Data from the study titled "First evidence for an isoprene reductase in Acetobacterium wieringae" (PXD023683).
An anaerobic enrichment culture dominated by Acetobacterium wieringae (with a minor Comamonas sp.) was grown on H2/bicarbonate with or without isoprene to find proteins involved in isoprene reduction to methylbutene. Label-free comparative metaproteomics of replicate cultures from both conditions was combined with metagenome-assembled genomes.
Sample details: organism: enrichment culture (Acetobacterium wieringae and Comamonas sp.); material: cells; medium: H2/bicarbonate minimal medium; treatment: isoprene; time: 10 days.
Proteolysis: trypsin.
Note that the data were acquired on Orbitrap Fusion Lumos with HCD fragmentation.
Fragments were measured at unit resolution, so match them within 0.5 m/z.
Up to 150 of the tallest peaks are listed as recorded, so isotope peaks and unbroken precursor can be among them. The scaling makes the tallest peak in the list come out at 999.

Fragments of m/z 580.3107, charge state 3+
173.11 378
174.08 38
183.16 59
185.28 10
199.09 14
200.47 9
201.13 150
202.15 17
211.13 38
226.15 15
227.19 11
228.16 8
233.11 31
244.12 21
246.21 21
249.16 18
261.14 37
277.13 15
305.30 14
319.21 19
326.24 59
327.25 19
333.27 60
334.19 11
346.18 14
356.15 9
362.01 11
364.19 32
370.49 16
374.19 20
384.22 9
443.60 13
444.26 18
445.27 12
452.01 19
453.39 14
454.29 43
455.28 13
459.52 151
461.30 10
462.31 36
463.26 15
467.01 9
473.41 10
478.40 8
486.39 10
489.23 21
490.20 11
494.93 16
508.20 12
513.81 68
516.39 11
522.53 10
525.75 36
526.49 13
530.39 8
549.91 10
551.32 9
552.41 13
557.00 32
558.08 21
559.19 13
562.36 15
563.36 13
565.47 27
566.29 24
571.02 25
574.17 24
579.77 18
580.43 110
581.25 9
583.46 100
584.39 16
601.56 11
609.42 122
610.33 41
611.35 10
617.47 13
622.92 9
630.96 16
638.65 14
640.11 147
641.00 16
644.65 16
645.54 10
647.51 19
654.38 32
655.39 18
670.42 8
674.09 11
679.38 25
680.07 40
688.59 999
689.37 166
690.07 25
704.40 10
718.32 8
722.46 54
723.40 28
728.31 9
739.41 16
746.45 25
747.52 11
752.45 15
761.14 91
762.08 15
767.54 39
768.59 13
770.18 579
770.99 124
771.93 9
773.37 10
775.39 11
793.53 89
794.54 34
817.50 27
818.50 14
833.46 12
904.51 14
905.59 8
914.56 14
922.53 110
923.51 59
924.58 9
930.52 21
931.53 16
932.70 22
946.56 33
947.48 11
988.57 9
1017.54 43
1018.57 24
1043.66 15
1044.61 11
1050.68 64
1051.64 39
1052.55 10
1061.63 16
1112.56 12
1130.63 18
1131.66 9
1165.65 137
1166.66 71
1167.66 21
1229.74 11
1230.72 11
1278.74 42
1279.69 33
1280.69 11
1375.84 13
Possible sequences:
- SLYPLDKEAIFESVK, high
Modifications: none
Theoretical neutral mass: 1737.9189 Da
Error: -5.0 ppm
Intensity explained: 64%
Backbone bonds with an ion: 12 of 14
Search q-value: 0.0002
Observed mass: 1737.910 Da
Stretches of unproven order: S1-L2, V14-K15
Fragment assignments: [(173.11, "a2"), (183.16, "b2-H2O"), (201.13, "b2"), (246.21, "y2"), (333.27, "y3"), (364.19, "b3"), (459.52, "y12+++"), (462.31, "y4"), (463.26, "y4 isotope"), (525.75, "y9++"), (583.46, "y10++"), (609.42, "y5"), (610.33, "y5 isotope"), (640.11, "y11++"), (679.38, "y12-H2O++"), (688.59, "y12++"), (722.46, "y6"), (723.40, "y6 isotope"), (761.14, "y13-H2O++"), (770.18, "y13++"), (793.53, "y7"), (794.54, "y7 isotope"), (817.50, "b7"), (818.50, "b7 isotope"), (922.53, "y8"), (923.51, "y8 isotope"), (946.56, "b8"), (947.48, "b8 isotope"), (1017.54, "b9"), (1018.57, "b9 isotope"), (1050.68, "y9"), (1051.64, "y9 isotope"), (1165.65, "y10"), (1166.66, "y10 isotope"), (1278.74, "y11"), (1279.69, "y11 isotope")]